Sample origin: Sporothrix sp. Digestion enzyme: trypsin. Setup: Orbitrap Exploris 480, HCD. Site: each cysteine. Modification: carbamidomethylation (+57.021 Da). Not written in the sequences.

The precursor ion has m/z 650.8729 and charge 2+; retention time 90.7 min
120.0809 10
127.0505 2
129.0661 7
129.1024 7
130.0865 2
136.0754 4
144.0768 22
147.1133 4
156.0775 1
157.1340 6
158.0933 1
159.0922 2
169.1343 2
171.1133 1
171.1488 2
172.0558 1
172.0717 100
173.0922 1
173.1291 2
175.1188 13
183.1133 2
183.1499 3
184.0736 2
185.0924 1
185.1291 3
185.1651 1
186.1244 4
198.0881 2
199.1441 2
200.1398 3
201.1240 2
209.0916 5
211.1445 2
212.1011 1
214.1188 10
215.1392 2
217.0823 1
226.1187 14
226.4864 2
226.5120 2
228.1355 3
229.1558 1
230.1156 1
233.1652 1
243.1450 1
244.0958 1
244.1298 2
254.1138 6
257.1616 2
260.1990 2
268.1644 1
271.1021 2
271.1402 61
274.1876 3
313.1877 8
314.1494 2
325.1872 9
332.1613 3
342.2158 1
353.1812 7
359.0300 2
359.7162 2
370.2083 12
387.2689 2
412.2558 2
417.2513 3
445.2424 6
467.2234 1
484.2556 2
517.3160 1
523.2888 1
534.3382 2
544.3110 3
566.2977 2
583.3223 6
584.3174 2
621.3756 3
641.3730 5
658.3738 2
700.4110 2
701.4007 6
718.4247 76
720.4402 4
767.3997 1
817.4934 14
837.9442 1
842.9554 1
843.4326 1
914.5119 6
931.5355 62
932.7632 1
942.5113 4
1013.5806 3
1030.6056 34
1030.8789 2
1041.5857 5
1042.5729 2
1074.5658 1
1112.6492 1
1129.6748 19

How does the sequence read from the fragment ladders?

With a charge of 2+, the precursor at m/z 650.8729 amounts to 1299.731 Da as a neutral molecule.

y ladder, starting at 19.018 for water plus a proton, read from the C-terminus:
y1 175.1188: +156.1010 = R
y2 274.1876: +99.0688 = V
y3 387.2689: +113.0813 = L/I
y4 534.3382: +147.0693 = F
y5 621.3756: +87.0374 = S
y6 718.4247: +97.0491 = P
y7 817.4934: +99.0687 = V
y8 931.5355: +114.0421 = N
y9 1030.6056: +99.0701 = V
y10 1129.6748: +99.0692 = V
From: last y ion; to: whole peptide (MH+); difference: 171.06 = a gap that may be G + N (this step gives no order)

b ladder from the N-terminus, baseline proton = 1.007:
b 172.0717: +171.0644 = a gap that may be G + N (this step gives no order)
b 271.1402: +99.0685 = V
b 370.2083: +99.0681 = V
b 484.2556: +114.0473 = N
b 583.3223: +99.0667 = V
b 767.3997: +184.0774 = a gap that may be P + S (this step gives no order)

So far the sequence reads <gap 171.0644>VVNVPSFLVR, with masses in place of the unread parts. Each L may be isoleucine.

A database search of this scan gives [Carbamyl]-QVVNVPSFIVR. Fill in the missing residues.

[Carbamyl]-Q accounts for the 171.0644 gap (calc. 171.064).
Whole peptide: calculated 1299.730 Da, measured 1299.731.

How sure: probable, 90%
Peaks accounted for: 120.08 (immonium F), 144.08 (a_1), 158.09 (y_1-NH3), 171.15 (internal-VV-CO), 172.07 (b_1), 175.12 (y_1), 185.09 (internal-PS), 186.12 (internal-VN-CO), 199.14 (internal-VV), 214.12 (internal-VN), 243.15 (a_2), 254.11 (b_2-NH3), 257.16 (y_2-NH3), 271.14 (b_2), 274.19 (y_2), 313.19 (internal-VVN), 314.15 (internal-PSF-H2O), 332.16 (internal-PSF), 342.22 (a_3), 353.18 (b_3-NH3), 359.72 (y_6++), 370.21 (b_3), 387.27 (y_3), 412.26 (internal-VVNV), 445.24 (internal-PSFI), 467.22 (b_4-NH3), 484.26 (b_4), 517.32 (y_4-NH3), 534.34 (y_4), 544.31 (internal-PSFIV), 566.30 (b_5-NH3), 583.32 (b_5), 621.38 (y_5), 700.41 (y_6-H2O), 701.40 (y_6-NH3), 718.42 (y_6), 767.40 (b_7), 817.49 (y_7), 914.51 (y_8-NH3), 931.54 (y_8), 1013.58 (y_9-NH3), 1030.61 (y_9), 1112.65 (y_10-NH3), 1129.67 (y_10)